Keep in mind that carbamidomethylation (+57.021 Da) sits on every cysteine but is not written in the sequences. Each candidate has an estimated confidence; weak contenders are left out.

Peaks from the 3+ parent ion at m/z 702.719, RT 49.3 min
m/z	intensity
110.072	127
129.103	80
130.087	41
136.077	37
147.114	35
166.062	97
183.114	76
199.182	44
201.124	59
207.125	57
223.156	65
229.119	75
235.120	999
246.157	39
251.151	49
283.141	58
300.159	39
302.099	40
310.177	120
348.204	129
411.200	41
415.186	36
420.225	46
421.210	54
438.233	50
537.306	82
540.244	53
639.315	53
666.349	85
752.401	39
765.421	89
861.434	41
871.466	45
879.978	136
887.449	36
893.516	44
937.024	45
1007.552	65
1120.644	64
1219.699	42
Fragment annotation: 147.114 [y1 +K] | 310.177 [y2 +Y] | 438.233 [y3 +Q] | 537.306 [y4 +V] | 666.349 [y5 +E] | 765.421 [y6 +V] | 893.516 [y7 +K] | 1007.552 [y8 +N] | 1120.644 [y9 +L] | 1219.699 [y10 +V] | 879.978 [y15^2] | 235.120 [b2 +PH] | 348.204 [b3 +I] | 887.449 [b8] | 129.103 [y1-H2O] | 130.087 [y1-NH3] | 420.225 [y3-H2O] | 421.210 [y3-NH3] | 871.466 [y15-NH3^2] | 207.125 [a2] | 201.124 [EV-CO internal] | 223.156 [HI-CO internal] | 229.119 [EV internal] | 251.151 [HI internal] | 283.141 [PAN internal] | 411.200 [PANQ internal] | 540.244 [PANQE internal] | 639.315 [PANQEV internal] | 110.072 [imm(H)] | 136.077 [imm(Y)]
Suggested sequence: PHIPANQEVLNKVEVQYK
Certainty: secure
Modifications: none
Matched intensity: 85%
Bond coverage: 12 of 17
Protein: Adenylosuccinate synthetase isozyme 2 (ADSS2, P30520)
Protein positions: 386-403
Species: Homo sapiens
Precursor neutral mass: 2105.135 Da

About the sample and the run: Material from Homo sapiens was analysed. Fragment ions were generated by HCD.